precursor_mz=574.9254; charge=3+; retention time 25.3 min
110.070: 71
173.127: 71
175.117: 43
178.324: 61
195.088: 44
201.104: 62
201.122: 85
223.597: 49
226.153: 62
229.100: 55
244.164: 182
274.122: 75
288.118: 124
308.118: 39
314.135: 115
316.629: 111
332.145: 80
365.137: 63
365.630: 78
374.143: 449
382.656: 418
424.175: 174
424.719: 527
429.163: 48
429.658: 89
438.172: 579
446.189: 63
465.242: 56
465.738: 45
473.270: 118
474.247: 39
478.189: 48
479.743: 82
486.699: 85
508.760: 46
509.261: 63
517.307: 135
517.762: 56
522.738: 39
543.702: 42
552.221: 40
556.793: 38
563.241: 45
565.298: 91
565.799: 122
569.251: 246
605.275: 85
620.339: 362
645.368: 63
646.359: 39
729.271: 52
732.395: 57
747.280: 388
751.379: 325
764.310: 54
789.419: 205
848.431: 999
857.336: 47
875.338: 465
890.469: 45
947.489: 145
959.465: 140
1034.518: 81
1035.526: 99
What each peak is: 848.431 is y7 | 438.172 is b8 2+ | 424.719 is y7 2+ | 875.338 is b8 | 374.143 is b7 2+ | 747.280 is b7 | 620.339 is y5 | 751.379 is y6 | 569.251 is precursor-NH3 3+ | 244.164 is y2 | 959.465 is y8-NH3 | 288.118 is b5 2+ | 473.270 is y4 | 314.135 is b3-H2O | 316.629 is b6 2+ | 429.658 is b8-NH3 2+ | 486.699 is b9 2+ | 605.275 is int. PMFTQ | 479.743 is y8-H2O 2+ | 332.145 is b3 | 365.630 is b7-NH3 2+ | 110.070 is imm H | 446.189 is b4 | 365.137 is b7-H2O 2+ | 201.104 is int. PM-CO | 226.153 is y2-H2O | 229.100 is int. PM | 729.271 is b7-H2O | 223.597 is b4 2+ | 429.163 is b4-NH3 | 478.189 is b9-NH3 2+ | 195.088 is b2 | 543.702 is b10-NH3 2+ | 552.221 is b10 2+ | 308.118 is b6-NH3 2+
Proposed sequence: HGHNEGDQPMFTQPK
Estimated probability: 99%
Molecular formula: C73H107N23O24S
Calculated mass: 1721.7580 Da
Mass error: -2.1 ppm
Explained intensity: 71%
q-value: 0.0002
Precursor neutral mass: 1721.754 Da
Residues whose order the peaks leave open: H1-G2, T12-Q13, P14-K15
Probable co-eluting peptide: LSGTGSQGATIR, 2+, precursor 574.31. Ions: 175.117 is y1 | 201.122 is b2 | 517.307 is y5 | 645.368 is y6 | 732.395 is y7 | 789.419 is y8 | 890.469 is y9 | 947.489 is y10 | 1034.518 is y11

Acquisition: Species in the dataset: Yarrowia lipolytica and Rhodotorula toruloides. Conditions of this sample: strain: IFO0880; material: cells; method: label-free data-dependent acquisition, Orbitrap Fusion Lumos. Protease: trypsin. Tandem mass spectra were obtained by HCD.